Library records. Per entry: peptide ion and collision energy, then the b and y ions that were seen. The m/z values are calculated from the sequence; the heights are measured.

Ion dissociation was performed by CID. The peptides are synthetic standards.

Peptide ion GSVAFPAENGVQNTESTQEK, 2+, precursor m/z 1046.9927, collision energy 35
moz:404.21; height:0.01; label:y3
moz:462.23; height:0.06; label:b5
moz:505.26; height:0.03; label:y4
moz:592.29; height:0.09; label:y5
moz:630.32; height:0.01; label:b7
moz:721.34; height:0.05; label:y6
moz:732.33; height:0.01; label:y13^2
moz:759.37; height:0.03; label:b8
moz:816.38; height:1.00; label:y15^2
moz:822.38; height:0.07; label:y7
moz:873.41; height:0.03; label:b9
moz:889.91; height:0.59; label:y16^2
moz:930.43; height:0.01; label:b10
moz:936.43; height:0.14; label:y8
moz:974.97; height:0.05; label:y18^2
moz:1029.50; height:0.11; label:b11
moz:1064.49; height:0.15; label:y9
moz:1157.56; height:0.04; label:b12
moz:1163.55; height:0.04; label:y10
moz:1220.58; height:0.16; label:y11
moz:1271.60; height:0.02; label:b13
moz:1334.62; height:0.17; label:y12
moz:1372.65; height:0.02; label:b14
moz:1463.66; height:0.07; label:y13
moz:1501.69; height:0.05; label:b15
moz:1534.70; height:0.04; label:y14
moz:1588.72; height:0.02; label:b16
moz:1631.75; height:0.74; label:y15
moz:1689.77; height:0.02; label:b17
moz:1778.82; height:0.05; label:y16
moz:1817.83; height:0.01; label:b18
moz:1946.87; height:0.01; label:b19

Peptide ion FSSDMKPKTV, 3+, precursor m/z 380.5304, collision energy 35
moz:219.13; height:0.02; label:y2
moz:235.11; height:0.15; label:b2
moz:322.14; height:0.02; label:b3
moz:348.65; height:0.02; label:b6^2
moz:352.21; height:1.00; label:y6^2
moz:437.17; height:0.38; label:b4
moz:444.28; height:0.22; label:y4
moz:453.24; height:0.31; label:y8^2
moz:461.23; height:0.04; label:b8^2
moz:496.76; height:0.75; label:y9^2
moz:511.75; height:0.03; label:b9^2
moz:568.21; height:0.01; label:b5

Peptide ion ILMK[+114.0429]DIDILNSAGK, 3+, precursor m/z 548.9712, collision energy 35
moz:204.13; height:0.02; label:y2
moz:227.18; height:0.19; label:b2
moz:275.17; height:0.01; label:y3
moz:295.17; height:0.03; label:y6^2
moz:351.71; height:0.08; label:y7^2
moz:358.22; height:0.04; label:b3
moz:362.20; height:0.05; label:y4
moz:409.22; height:0.04; label:y8^2
moz:414.74; height:0.08; label:b6^2
moz:465.77; height:0.04; label:y9^2
moz:472.25; height:0.19; label:b7^2
moz:476.25; height:0.32; label:y5
moz:523.28; height:0.04; label:y10^2
moz:528.79; height:0.27; label:b8^2
moz:585.33; height:0.15; label:b9^2
moz:589.33; height:0.45; label:y6
moz:600.35; height:0.03; label:b4
moz:642.36; height:0.03; label:b10^2
moz:644.35; height:0.09; label:y11^2
moz:685.87; height:0.02; label:b11^2
moz:702.41; height:0.18; label:y7
moz:709.87; height:1.00; label:y12^2
moz:715.38; height:0.07; label:b5
moz:721.39; height:0.03; label:b12^2
moz:766.41; height:0.12; label:y13^2
moz:817.44; height:0.13; label:y8
moz:828.46; height:0.07; label:b6
moz:943.49; height:0.12; label:b7
moz:1056.58; height:0.05; label:b8

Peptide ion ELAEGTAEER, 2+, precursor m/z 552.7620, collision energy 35
moz:175.12; height:0.03; label:y1
moz:243.13; height:0.09; label:b2
moz:303.15; height:0.01; label:y5^2
moz:304.16; height:0.17; label:y2
moz:314.17; height:0.05; label:b3
moz:331.66; height:0.08; label:y6^2
moz:396.18; height:0.12; label:y7^2
moz:431.70; height:0.24; label:y8^2
moz:433.20; height:0.20; label:y3
moz:443.21; height:0.13; label:b4
moz:488.24; height:0.06; label:y9^2
moz:500.24; height:0.11; label:b5
moz:504.24; height:0.54; label:y4
moz:601.28; height:0.10; label:b6
moz:605.29; height:0.13; label:y5
moz:662.31; height:1.00; label:y6
moz:672.32; height:0.04; label:b7
moz:791.35; height:0.31; label:y7
moz:801.36; height:0.04; label:b8
moz:862.39; height:0.49; label:y8
moz:930.41; height:0.02; label:b9
moz:975.47; height:0.01; label:y9

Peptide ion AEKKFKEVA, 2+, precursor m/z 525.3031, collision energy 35
moz:189.12; height:0.08; label:y2
moz:201.09; height:0.10; label:b2
moz:329.18; height:0.04; label:b3
moz:361.22; height:0.01; label:y6^2
moz:366.72; height:0.04; label:b6^2
moz:425.26; height:0.64; label:y7^2
moz:431.25; height:0.05; label:b7^2
moz:446.26; height:0.08; label:y4
moz:457.28; height:0.08; label:b4
moz:480.78; height:1.00; label:b8^2
moz:489.78; height:0.08; label:y8^2
moz:593.33; height:0.14; label:y5
moz:604.35; height:0.05; label:b5
moz:721.42; height:0.22; label:y6
moz:732.44; height:0.06; label:b6
moz:849.52; height:0.09; label:y7
moz:861.48; height:0.06; label:b7

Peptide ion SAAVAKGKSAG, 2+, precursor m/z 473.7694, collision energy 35
moz:159.08; height:0.24; label:b2
moz:230.11; height:0.49; label:b3
moz:234.11; height:0.05; label:y3
moz:309.68; height:0.05; label:y7^2
moz:329.18; height:0.18; label:b4
moz:357.22; height:0.04; label:b8^2
moz:359.22; height:0.27; label:y8^2
moz:362.20; height:0.03; label:y4
moz:394.73; height:1.00; label:y9^2
moz:400.22; height:0.22; label:b5
moz:419.22; height:0.35; label:y5
moz:430.25; height:0.21; label:y10^2
moz:436.25; height:0.15; label:b10^2
moz:528.31; height:0.03; label:b6
moz:547.32; height:0.32; label:y6
moz:585.34; height:0.03; label:b7
moz:618.36; height:0.93; label:y7
moz:713.43; height:0.27; label:b8
moz:717.43; height:0.25; label:y8
moz:788.46; height:0.18; label:y9
moz:800.46; height:0.04; label:b9